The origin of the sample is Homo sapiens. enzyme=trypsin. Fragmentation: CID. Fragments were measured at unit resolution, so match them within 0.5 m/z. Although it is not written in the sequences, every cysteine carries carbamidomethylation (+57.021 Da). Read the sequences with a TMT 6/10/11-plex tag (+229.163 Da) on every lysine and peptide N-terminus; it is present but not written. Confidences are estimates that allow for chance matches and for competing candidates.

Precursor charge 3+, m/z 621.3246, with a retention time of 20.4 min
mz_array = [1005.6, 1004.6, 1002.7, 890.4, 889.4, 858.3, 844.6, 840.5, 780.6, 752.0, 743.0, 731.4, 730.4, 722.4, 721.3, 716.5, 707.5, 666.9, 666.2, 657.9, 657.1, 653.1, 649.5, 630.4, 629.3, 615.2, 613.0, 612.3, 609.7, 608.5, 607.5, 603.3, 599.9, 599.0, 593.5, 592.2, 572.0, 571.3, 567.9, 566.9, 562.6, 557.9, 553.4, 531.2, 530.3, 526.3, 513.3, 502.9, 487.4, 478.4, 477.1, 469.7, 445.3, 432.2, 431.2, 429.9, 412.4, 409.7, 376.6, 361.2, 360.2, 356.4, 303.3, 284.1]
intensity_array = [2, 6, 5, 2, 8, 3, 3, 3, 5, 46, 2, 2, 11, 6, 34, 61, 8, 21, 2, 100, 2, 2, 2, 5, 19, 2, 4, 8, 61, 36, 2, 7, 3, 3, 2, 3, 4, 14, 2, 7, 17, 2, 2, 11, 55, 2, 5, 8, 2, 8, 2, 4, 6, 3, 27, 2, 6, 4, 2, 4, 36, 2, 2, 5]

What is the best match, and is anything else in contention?
- FSQEPADQTVVAGQR, 99%

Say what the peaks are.
y(3)	360.2
y(4)	431.2
y(5)	530.3
y(6)	629.3
y(7)	730.4
y(8)^2	429.9
y(9)^2	487.4
y(11)^2	571.3
b(3)	592.2
b(4)	721.3
b(6)	889.4
b(7)	1004.6
b(7)^2	502.9
b(8)^2	566.9
b(10)^2	666.9
b(11)^2	716.5
b(12)^2	752.0
b(13)^2	780.6
b(14)^2	844.6
y(5)-17	513.3
y(6)-17	612.3
y(8)-18	840.5
y(9)-18^2	478.4
b(9)-18^2	608.5
b(10)-18^2	657.9
b(11)-18^2	707.5
y(3) iso1	361.2
y(4) iso1	432.2
y(5) iso1	531.2
y(6) iso1	630.4
b(4) iso1	722.4
y(7) iso1	731.4
b(6) iso1	890.4
b(7) iso1	1005.6

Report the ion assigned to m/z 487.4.
m/z 487.4 is y(9)^2: the last 9 residues (DQTVVAGQR), charge 2+.